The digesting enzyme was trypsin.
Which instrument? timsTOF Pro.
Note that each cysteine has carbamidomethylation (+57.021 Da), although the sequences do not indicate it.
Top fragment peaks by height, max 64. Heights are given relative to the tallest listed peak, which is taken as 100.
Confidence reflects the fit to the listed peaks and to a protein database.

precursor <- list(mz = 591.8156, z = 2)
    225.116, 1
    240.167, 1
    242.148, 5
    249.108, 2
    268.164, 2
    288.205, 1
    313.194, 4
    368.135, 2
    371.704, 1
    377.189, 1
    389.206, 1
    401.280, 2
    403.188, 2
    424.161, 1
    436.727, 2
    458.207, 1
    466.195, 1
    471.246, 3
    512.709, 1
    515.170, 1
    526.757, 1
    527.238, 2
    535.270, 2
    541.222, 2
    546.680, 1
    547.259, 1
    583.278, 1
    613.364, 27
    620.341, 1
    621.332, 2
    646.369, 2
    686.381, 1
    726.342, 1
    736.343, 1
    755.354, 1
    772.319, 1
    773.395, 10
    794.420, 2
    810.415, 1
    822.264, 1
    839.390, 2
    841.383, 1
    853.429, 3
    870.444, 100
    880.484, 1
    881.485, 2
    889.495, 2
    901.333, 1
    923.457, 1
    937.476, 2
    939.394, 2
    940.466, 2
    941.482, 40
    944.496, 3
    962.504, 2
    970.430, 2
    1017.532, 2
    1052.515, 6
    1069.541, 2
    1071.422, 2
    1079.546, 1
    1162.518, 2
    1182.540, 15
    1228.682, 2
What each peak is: 242.148 b2, 288.205 y2, 401.280 y3, 471.246 y8^2, 526.757 y9-NH3^2, 535.270 y9^2, 613.364 y5, 773.395 y6, 853.429 y7-NH3, 870.444 y7, 941.482 y8, 1052.515 y9-NH3, 1069.541 y9
Candidate: LQAPCPDIIR
Posterior probability: 0.99
PTMs: only the fixed ones | Chemical formula: C51H87N15O15S | Monoisotopic mass: 1181.6227 Da | Mass error: -5.1 ppm | Explained intensity: 68% | Backbone bonds with an ion: 7 of 9 | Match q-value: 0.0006 | Neutral mass: 1181.617 Da | Termini: one end was not made by the enzyme